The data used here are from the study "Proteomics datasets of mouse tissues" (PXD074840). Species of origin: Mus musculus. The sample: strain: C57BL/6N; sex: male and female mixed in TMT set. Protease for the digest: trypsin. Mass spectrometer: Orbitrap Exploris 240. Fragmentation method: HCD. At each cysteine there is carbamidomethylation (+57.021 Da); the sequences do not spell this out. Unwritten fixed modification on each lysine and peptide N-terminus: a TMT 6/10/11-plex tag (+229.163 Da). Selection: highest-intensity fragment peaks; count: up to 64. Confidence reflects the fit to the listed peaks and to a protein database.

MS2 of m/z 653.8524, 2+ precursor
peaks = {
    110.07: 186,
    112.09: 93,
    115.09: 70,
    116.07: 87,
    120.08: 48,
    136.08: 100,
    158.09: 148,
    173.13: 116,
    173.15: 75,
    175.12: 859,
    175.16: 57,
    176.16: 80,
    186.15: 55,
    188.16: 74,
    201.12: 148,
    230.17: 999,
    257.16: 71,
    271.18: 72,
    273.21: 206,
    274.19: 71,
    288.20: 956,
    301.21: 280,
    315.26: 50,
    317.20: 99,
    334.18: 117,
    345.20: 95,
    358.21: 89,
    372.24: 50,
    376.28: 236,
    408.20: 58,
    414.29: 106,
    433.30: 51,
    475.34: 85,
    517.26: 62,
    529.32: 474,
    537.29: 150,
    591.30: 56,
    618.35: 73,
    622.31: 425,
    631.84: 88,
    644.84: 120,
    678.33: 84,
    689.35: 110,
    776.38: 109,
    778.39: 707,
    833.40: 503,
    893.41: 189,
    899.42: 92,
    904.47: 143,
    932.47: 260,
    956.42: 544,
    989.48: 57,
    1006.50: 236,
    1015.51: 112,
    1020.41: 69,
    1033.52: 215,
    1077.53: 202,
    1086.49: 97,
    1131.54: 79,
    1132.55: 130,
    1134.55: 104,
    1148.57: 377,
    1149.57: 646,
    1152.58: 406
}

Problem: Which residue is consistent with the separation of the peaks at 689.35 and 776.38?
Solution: Gap: 87.03 | Match: serine (S) | Residue mass: 87.03

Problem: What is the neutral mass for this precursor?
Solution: Multiplying (m/z − 1.00728) by 2 gives a neutral mass of 1305.690 Da.

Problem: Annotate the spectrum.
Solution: 112.09 immonium R-NH3, 158.09 y1-NH3+, 175.12 y1+, 230.17 cleaved tag, 257.16 y2-NH3+, 273.21 a1+, 274.19 y2+, 301.21 b1+, 358.21 y3-NH3+, 414.29 b2+, 529.32 b3+, 618.35 y6+, 644.84 parent-H2O++, 689.35 b4+, 776.38 b5+, 778.39 y7+, 833.40 b6+, 893.41 y8+, 904.47 a7+, 932.47 b7+, 1006.50 y9+, 1015.51 b8-H2O+, 1033.52 b8+

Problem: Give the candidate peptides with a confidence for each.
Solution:
1. ALDCSGVTVR	99%

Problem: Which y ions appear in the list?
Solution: y1, y2, y6, y7, y8 and y9.

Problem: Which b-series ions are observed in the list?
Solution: b1, b2, b3, b4, b5, b6, b7 and b8.

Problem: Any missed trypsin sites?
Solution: Count: 0.

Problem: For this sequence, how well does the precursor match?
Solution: The computed m/z is 653.8530; the error is therefore -0.9 ppm.